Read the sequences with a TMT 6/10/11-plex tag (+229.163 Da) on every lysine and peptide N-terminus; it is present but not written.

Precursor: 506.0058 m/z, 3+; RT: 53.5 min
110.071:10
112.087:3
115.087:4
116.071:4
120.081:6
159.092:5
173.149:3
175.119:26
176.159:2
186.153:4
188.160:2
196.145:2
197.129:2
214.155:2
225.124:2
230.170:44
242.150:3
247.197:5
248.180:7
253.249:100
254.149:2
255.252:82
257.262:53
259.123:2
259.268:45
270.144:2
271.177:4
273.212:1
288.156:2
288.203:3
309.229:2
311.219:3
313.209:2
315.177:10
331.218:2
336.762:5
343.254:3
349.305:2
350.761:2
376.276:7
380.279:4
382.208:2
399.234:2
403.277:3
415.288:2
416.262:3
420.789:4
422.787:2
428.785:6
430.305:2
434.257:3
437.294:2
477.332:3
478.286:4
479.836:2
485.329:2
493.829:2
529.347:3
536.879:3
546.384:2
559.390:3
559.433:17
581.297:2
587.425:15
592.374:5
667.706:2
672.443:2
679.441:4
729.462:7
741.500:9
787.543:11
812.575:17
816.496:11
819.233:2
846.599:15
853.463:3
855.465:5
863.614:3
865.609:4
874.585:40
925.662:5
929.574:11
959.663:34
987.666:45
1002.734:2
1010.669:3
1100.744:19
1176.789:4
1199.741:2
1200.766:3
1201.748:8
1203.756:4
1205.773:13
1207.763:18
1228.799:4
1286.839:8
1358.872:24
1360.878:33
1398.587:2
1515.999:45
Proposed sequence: KLSSLIQLR
ID confidence: firm
Monoisotopic mass: 1514.9914 Da
Cleavages seen: 8 of 8
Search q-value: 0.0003
Protein match: Protein LURP-one-related 15 (KIW84_060722, A0A9D5A5K7)
Taxon: Pisum sativum
Marked peaks:
* 112.087 = imm R-NH3
* 175.119 = y1
* 230.170 = cleaved tag
* 270.144 = int. LSS-H2O
* 271.177 = y2-NH3
* 288.156 = int. LSS
* 288.203 = y2
* 313.209 = y5-NH3^2+
* 350.761 = b2^2+
* 399.234 = y3-NH3
* 416.262 = y3
* 428.785 = b4-H2O^2+
* 485.329 = b5-H2O^2+
* 529.347 = y4
* 559.433 = a1
* 587.425 = b1
* 729.462 = y6
* 787.543 = b3
* 816.496 = y7
* 874.585 = b4
* 929.574 = y8
* 959.663 = a5
* 987.666 = b5
* 1100.744 = b6
* 1228.799 = b7
* 1515.999 = prec

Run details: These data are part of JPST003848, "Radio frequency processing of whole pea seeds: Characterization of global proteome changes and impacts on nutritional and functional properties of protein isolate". organism=Lathyrus oleraceus subsp. oleraceus. The sample: material: seed protein isolate. Cleaved with trypsin. MS used: Q Exactive.